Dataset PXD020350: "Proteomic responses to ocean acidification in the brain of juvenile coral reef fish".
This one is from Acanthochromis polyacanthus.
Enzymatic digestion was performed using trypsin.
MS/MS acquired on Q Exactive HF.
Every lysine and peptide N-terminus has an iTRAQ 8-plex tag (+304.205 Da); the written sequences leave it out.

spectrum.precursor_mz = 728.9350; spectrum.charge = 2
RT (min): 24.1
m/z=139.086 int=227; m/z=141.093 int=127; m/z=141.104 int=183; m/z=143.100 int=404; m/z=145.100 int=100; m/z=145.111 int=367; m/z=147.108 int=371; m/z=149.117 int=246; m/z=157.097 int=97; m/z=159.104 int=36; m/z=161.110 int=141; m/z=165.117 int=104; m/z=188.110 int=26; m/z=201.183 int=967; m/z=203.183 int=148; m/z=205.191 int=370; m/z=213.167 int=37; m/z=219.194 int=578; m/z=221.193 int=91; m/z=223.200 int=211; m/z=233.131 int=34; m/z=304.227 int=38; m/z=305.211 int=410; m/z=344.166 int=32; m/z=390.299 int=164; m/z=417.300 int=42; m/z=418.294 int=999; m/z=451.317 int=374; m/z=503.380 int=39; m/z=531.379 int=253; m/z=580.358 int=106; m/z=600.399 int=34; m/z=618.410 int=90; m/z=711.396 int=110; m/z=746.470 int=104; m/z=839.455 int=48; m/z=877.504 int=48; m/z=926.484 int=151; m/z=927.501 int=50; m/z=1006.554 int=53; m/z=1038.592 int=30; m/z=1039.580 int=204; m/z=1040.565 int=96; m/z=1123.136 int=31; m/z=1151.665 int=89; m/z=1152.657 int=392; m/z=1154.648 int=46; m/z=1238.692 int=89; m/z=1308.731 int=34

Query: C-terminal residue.
It is lysine (K).

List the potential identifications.
ILSQMEK
Match confidence: high, 99%

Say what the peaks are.
b1 (418.294), whole tag (305.211), y1 (451.317), b2 (531.379), y6 (1039.580), a1 (390.299), y5 (926.484), y3 (711.396), y2 (580.358), b4 (746.470), b3 (618.410), b6 (1006.554), y4 (839.455), b5 (877.504), a2 (503.380), b3-H2O (600.399)

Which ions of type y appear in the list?
y1, y2, y3, y4, y5 and y6.

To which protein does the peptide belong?
Aspartate aminotransferase (A0A3Q1FHN3), residues 281 to 287; number of other genes with the same peptide: 2.

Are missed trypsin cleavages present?
No, none.